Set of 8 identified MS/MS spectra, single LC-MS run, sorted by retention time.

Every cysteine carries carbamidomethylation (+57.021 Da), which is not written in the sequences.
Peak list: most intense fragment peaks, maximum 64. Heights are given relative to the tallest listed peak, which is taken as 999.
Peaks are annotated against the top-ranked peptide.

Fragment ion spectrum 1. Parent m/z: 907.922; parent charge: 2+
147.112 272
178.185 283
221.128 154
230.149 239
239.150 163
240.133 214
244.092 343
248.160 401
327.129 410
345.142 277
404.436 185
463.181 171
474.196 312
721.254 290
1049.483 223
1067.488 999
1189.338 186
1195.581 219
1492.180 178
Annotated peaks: y1+ = 147.112, y2+ = 248.160, y9+ = 1067.488, y10+ = 1195.581, b2+ = 244.092, b3+ = 345.142, y2-H2O+ = 230.149, y9-H2O+ = 1049.483, b3-H2O+ = 327.129, b4-H2O+ = 474.196, int PYSD = 463.181
Assignment: ENTFQKPYSDEEVTK [90%]
Monoisotopic mass: 1813.8370 Da; Residues whose order the peaks leave open: E1-N2, F4-Q5, P7-V13

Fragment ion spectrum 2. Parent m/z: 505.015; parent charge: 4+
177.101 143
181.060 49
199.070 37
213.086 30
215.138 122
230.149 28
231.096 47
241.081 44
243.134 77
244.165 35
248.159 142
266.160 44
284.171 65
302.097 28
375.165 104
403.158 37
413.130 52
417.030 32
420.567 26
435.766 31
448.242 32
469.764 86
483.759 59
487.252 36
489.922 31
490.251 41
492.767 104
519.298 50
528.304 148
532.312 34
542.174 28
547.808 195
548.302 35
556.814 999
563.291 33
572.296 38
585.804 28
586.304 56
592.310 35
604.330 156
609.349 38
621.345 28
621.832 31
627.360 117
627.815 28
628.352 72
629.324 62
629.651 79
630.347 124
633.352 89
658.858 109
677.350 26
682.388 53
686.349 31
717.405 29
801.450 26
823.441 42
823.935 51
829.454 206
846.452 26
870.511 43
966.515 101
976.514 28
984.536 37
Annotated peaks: y2+ = 248.159, y4+ = 448.242, y6+ = 604.330, y7+ = 717.405, y8+ = 846.452, y15++ = 823.441, y16+++ = 592.310, b2+ = 243.134, b10++ = 586.304, y2-H2O+ = 230.149, y5-H2O+ = 487.252, a2+ = 215.138, y15++ isotope = 823.935
Assignment: IEEGDELKKEEIVGAETK [90%]
Monoisotopic mass: 2016.0263 Da; Residues whose order the peaks leave open: I1-E2, G4-E10, V13-G14, A15-E16, T17-K18

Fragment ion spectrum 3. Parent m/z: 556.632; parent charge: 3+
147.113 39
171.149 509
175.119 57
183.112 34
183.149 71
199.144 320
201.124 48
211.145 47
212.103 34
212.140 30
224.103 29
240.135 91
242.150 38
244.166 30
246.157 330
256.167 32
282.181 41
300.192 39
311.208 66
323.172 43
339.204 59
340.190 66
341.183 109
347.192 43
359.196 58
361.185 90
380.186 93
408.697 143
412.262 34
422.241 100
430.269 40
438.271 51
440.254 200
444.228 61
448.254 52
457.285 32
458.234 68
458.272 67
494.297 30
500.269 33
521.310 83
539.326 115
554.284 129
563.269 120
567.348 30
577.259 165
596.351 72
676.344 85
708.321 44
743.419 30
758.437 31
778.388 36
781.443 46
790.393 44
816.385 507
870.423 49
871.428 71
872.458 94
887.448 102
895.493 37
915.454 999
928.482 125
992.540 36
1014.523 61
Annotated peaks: y1+ = 147.113, y3+ = 347.192, y5+ = 563.269, y6+ = 676.344, y7+ = 790.393, y8+ = 887.448, y8++ = 444.228, b5+ = 567.348, b7+ = 781.443, b9+ = 992.540, y8-NH3+ = 870.423, b2-NH3+ = 211.145
Assignment: VKPIEVDPNLSEAEK [90%]
Monoisotopic mass: 1666.8778 Da; Residues whose order the peaks leave open: V1-E5, V6-D7, S11-E12, A13-E14

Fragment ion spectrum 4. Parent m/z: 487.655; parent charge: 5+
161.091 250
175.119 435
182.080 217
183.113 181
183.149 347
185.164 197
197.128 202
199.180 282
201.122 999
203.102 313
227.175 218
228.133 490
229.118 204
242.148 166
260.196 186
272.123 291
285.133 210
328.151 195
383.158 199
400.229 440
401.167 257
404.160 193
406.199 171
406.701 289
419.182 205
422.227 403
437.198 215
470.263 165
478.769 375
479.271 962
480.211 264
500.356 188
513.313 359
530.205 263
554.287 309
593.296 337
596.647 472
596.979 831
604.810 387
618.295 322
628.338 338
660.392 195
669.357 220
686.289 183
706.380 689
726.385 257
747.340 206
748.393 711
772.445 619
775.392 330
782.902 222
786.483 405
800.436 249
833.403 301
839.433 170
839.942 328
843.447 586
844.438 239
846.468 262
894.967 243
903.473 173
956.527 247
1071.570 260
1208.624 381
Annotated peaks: y1+ = 182.080, y4+ = 437.198, y5+ = 593.296, y6+ = 706.380, y7+ = 843.447, y7++ = 422.227, y8+ = 956.527, y8++ = 478.769, y9+ = 1071.570, y10+ = 1208.624, y10++ = 604.810, y13++ = 782.902, y14++ = 839.433, y15++ = 903.473, b4+ = 419.182, y8-NH3++ = 470.263, y15-NH3++ = 894.967, b3-H2O+ = 272.123, b4-H2O+ = 401.167, a2+ = 161.091, int TEP = 328.151, y14++ isotope = 839.942
Assignment: STTEPIQLNNKHDLHLRPGTY [99%]
Monoisotopic mass: 2433.2401 Da; Residues whose order the peaks leave open: S1-E4, P5-I6, N9-K11, P18-T20

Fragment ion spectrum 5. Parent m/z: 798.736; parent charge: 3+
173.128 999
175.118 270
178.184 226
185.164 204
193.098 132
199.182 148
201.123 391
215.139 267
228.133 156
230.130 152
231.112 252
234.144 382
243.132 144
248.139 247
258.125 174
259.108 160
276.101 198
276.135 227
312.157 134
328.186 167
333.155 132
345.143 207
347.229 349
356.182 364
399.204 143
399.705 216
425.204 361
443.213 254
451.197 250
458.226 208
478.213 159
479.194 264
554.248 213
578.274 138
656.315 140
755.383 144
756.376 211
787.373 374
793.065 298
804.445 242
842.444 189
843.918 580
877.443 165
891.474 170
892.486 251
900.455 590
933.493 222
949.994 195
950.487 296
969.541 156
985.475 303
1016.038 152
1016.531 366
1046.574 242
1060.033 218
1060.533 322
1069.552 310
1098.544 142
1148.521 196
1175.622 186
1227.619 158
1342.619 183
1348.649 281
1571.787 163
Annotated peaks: y1+ = 175.118, y6++ = 399.204, y14++ = 787.373, y15++ = 843.918, y16++ = 900.455, y17++ = 949.994, y19++ = 1060.033, b2+ = 276.135, b3+ = 333.155, b2-H2O+ = 258.125, b2-NH3+ = 259.108, b4-H2O+ = 478.213, b4-NH3+ = 479.194, a2+ = 248.139, parent-NH3+++ = 793.065, y19++ isotope = 1060.533
Assignment: QFGYVILTTSAGIMDHEEARR [90%]
Monoisotopic mass: 2393.1798 Da; Residues whose order the peaks leave open: Q1-F2, T8-D15, H16-R20

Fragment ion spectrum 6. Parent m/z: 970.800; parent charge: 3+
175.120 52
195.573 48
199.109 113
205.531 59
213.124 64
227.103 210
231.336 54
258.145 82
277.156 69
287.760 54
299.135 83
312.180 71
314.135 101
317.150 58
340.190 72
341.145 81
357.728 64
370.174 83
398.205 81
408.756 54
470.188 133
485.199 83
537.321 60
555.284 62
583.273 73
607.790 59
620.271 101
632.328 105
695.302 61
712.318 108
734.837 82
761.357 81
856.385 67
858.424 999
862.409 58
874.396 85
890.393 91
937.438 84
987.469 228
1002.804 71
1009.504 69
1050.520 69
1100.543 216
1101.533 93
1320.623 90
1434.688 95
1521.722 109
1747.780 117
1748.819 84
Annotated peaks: y5+ = 632.328, y6+ = 761.357, y7+ = 858.424, y8+ = 987.469, y9+ = 1100.543, y11+ = 1320.623, y12+ = 1434.688, y13+ = 1521.722, y15+ = 1747.780, y15++ = 874.396, b3+ = 258.145, b10+ = 937.438, b11+ = 1050.520, b5-H2O+ = 398.205, int PE-CO = 199.109, int PE = 227.103, int YL = 277.156, int PES = 314.135, int SSAA = 317.150, int LPE = 340.190, int PEN = 341.145, int EPEN = 470.188, int PESNG = 485.199, int PENEL = 583.273, int PENELE = 712.318
Assignment: AVSSAAATDYLLPESNGYLEPENELEK [90%]
Monoisotopic mass: 2909.3818 Da; Residues whose order the peaks leave open: A1-S3, S4-Y10, P13-E14, G17-Y18, N23-K27

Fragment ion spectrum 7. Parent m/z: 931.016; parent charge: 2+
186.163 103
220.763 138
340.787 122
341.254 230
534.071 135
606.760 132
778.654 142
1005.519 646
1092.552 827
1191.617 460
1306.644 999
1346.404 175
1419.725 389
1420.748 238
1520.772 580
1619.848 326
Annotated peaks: y8+ = 1005.519, y9+ = 1092.552, y10+ = 1191.617, y11+ = 1306.644, y12+ = 1419.725, y13+ = 1520.772, y14+ = 1619.848, b3+ = 341.254
Assignment: KLVTIDVSPIFAECIR [90%]
Monoisotopic mass: 1860.0179 Da; Residues whose order the peaks leave open: K1-L2, P9-R16

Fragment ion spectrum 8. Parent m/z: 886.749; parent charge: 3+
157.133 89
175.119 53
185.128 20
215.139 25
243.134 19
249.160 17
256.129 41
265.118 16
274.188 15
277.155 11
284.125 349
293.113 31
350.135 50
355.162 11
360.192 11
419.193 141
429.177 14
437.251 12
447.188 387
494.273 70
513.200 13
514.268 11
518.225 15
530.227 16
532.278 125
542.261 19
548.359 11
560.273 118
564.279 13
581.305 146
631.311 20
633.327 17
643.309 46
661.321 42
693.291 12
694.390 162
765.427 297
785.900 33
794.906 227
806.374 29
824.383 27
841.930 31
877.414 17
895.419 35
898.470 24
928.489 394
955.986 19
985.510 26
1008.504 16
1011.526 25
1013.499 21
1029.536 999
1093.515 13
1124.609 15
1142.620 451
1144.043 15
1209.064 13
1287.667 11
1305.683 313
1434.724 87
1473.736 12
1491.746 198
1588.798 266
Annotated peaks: y1+ = 175.119, y4+ = 548.359, y14++ = 841.930, y15++ = 898.470, y16++ = 955.986, y17++ = 1013.499, y18++ = 1093.515, y19++ = 1144.043, b2+ = 243.134, a2+ = 215.139
Assignment: LEETCDDISASNDELFRDFLLR [90%]
Monoisotopic mass: 2657.2279 Da; Residues whose order the peaks leave open: L1-E2, S9-D18, F19-L21

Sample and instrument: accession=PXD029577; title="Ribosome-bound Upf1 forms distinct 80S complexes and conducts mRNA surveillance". organism=Saccharomyces cerevisiae. The protease here was trypsin.